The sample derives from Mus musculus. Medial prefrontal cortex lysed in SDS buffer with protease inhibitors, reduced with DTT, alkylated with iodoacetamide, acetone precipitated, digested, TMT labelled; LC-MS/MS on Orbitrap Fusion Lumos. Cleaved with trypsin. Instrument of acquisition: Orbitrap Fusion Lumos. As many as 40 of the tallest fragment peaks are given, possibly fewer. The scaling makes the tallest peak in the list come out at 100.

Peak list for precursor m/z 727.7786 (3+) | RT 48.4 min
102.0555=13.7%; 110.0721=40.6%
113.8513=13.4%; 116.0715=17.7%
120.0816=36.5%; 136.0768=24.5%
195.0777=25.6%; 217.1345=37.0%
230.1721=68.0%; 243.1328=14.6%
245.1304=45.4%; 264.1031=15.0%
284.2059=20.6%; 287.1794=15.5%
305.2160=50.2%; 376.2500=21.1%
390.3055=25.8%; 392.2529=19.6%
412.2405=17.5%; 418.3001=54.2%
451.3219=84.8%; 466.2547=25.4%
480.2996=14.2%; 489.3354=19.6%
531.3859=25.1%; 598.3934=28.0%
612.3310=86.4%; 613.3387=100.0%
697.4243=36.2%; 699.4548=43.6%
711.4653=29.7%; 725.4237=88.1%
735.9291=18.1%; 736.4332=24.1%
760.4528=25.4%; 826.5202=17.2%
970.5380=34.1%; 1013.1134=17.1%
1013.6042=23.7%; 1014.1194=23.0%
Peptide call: (tmtpro)-IINDYK(tmtpro)DIFK(tmtpro) (0.99)
Modified residues: a TMTpro tag on the N-terminus, a TMTpro tag on K6 and a TMTpro tag on K10
Formula: C84[13C]21H168N16[15N]6O26
Calculated mass: 2180.3027 Da
Precursor error: +5.2 ppm
Bond coverage: 6 of 9
Neutral mass: 2180.314 Da
Order taken from the database: N3-D4, Y5-D7
Peak annotations: 451.3219 is y1 +K(tmtpro); 598.3934 is y2 +F; 711.4653 is y3 +I; 418.3001 is b1 +(tmtpro)-I; 531.3859 is b2 +I; 760.4528 is b4 +ND; 735.9291 is b7++ +YK(tmtpro)D; 390.3055 is a1; 120.0816 is immonium F; 136.0768 is immonium Y; 305.2160 is cleaved tag; 736.4332 is b7++ M+1